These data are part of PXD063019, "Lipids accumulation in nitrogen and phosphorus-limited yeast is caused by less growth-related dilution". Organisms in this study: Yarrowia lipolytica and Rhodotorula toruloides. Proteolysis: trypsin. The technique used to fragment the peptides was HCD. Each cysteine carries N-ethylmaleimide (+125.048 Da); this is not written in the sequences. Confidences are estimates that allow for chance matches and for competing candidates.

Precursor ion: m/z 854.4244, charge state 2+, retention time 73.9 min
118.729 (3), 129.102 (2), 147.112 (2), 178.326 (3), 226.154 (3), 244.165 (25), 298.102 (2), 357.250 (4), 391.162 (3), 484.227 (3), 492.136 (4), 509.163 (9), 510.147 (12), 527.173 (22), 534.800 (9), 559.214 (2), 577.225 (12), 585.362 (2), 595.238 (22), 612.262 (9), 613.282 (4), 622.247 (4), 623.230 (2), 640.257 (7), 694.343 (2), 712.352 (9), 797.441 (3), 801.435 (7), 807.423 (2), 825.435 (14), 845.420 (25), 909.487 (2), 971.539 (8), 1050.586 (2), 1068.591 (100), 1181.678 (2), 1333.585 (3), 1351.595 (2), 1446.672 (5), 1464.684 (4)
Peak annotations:
mz,ion
147.112,y1
244.165,y2
357.250,y3
585.362,y5
801.435,y7
971.539,y9
1068.591,y10
534.800,y10^2+
1181.678,y11
298.102,b3
527.173,b5
640.257,b6
1351.595,b13
1464.684,b14
129.102,y1-H2O
226.154,y2-H2O
1050.586,y10-H2O
509.163,b5-H2O
510.147,b5-NH3
622.247,b6-H2O
623.230,b6-NH3
1333.585,b13-H2O
1446.672,b14-H2O
612.262,a6
845.420,prec-H2O^2+
613.282,internal-PGLTDE
Assignment: [Gln->pyro-Glu]-QGENDIPGLTDEVLPK (confidence 0.99)
Theoretical neutral mass: 1706.8363 Da | Mass error: -1.2 ppm | Explained intensity: 77% | Bonds covered: 9 of 15 | Observed mass: 1706.834 Da | Order taken from the database: Q1-E3, N4-D5, G8-L9, T10-D11, E12-V13